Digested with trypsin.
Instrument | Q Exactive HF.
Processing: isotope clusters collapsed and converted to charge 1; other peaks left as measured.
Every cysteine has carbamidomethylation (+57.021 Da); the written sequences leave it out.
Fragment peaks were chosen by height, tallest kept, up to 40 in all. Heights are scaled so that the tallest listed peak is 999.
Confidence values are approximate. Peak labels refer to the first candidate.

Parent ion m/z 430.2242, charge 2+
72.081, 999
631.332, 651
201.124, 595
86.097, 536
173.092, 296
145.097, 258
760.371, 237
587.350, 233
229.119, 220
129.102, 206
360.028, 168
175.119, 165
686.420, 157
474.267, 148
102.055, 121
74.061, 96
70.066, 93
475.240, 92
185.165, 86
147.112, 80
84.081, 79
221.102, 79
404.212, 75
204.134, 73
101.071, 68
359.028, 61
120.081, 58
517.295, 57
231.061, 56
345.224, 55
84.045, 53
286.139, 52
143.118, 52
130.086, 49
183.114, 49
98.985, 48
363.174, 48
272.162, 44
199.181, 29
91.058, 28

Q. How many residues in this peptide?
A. 7 amino acid residues.

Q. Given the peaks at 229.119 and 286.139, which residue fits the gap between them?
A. Observed difference: 57.020. Matching residue: glycine (G). Residue mass: 57.021.

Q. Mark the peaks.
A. 72.081 -> V immonium, 631.332 -> y5, 201.124 -> a2, 760.371 -> y6, 229.119 -> b2, 175.119 -> y1, 102.055 -> E immonium, 475.240 -> y3, 84.045 -> E-H2O immonium, 286.139 -> b3

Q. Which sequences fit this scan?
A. VEGVNWR
Match probability: 95%

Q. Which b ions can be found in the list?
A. b2 and b3.

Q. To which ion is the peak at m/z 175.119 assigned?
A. At m/z 175.119 the ion is y1, which denotes the last residue (R), charge 1+.

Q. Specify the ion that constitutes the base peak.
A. The ion V immonium accounts for m/z 72.081: the immonium ion of valine.

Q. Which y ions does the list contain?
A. y1, y3, y5 and y6.